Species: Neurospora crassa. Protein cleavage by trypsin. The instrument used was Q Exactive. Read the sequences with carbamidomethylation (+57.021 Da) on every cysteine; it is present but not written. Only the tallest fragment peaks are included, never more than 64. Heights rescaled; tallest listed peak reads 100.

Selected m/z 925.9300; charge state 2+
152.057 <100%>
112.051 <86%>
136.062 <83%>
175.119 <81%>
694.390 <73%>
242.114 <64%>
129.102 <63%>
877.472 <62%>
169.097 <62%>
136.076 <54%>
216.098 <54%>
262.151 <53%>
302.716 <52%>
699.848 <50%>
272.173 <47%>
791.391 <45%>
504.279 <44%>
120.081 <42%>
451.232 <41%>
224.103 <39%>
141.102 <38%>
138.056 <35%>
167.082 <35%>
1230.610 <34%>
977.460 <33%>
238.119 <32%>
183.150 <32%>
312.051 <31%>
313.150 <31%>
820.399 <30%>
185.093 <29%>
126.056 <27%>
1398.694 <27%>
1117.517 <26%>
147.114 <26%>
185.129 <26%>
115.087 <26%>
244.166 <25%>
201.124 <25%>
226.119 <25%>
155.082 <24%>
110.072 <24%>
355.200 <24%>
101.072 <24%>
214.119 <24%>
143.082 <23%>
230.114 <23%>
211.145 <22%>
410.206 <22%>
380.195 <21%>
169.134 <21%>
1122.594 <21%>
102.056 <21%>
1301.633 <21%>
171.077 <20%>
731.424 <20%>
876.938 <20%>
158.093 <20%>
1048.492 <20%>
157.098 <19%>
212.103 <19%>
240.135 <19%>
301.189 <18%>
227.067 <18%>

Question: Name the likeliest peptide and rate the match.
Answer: IPGSPALS(ph)AADATDLESR, probability 99%

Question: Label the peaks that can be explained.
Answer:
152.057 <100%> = unknown
112.051 <86%> = unknown
136.062 <83%> = unknown
175.119 <81%> = y1
694.390 <73%> = unknown
242.114 <64%> = int(PGS)
129.102 <63%> = unknown
877.472 <62%> = unknown
169.097 <62%> = unknown
136.076 <54%> = unknown
216.098 <54%> = unknown
262.151 <53%> = y2
302.716 <52%> = unknown
699.848 <50%> = y14-98^2
272.173 <47%> = unknown
791.391 <45%> = y7
504.279 <44%> = y4
120.081 <42%> = unknown
451.232 <41%> = unknown
224.103 <39%> = int(PGS-18)
141.102 <38%> = unknown
138.056 <35%> = unknown
167.082 <35%> = unknown
1230.610 <34%> = y12-98
977.460 <33%> = y9
238.119 <32%> = unknown
183.150 <32%> = a2
312.051 <31%> = unknown
313.150 <31%> = int(GSPA)
820.399 <30%> = y17-98^2
185.093 <29%> = unknown
126.056 <27%> = unknown
1398.694 <27%> = y14-98
1117.517 <26%> = y11-98
147.114 <26%> = unknown
185.129 <26%> = unknown
115.087 <26%> = unknown
244.166 <25%> = unknown
201.124 <25%> = unknown
226.119 <25%> = unknown
155.082 <24%> = unknown
110.072 <24%> = unknown
355.200 <24%> = b4
101.072 <24%> = unknown
214.119 <24%> = unknown
143.082 <23%> = unknown
230.114 <23%> = unknown
211.145 <22%> = b2
410.206 <22%> = int(PGSPA)
380.195 <21%> = unknown
169.134 <21%> = unknown
1122.594 <21%> = unknown
102.056 <21%> = immonium E
1301.633 <21%> = y13-98
171.077 <20%> = unknown
731.424 <20%> = unknown
876.938 <20%> = precursor-98^2
158.093 <20%> = y1-17
1048.492 <20%> = y10
157.098 <19%> = unknown
212.103 <19%> = unknown
240.135 <19%> = unknown
301.189 <18%> = unknown
227.067 <18%> = unknown

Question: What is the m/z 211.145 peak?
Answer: mz=211.145; ion=b2; description=the first 2 residues (IP), charge 1+

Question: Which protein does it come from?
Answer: LIM and Rho-GAP domain-containing protein (amyc, Q7SH40), residues 58 to 75.

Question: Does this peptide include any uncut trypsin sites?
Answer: Zero missed sites.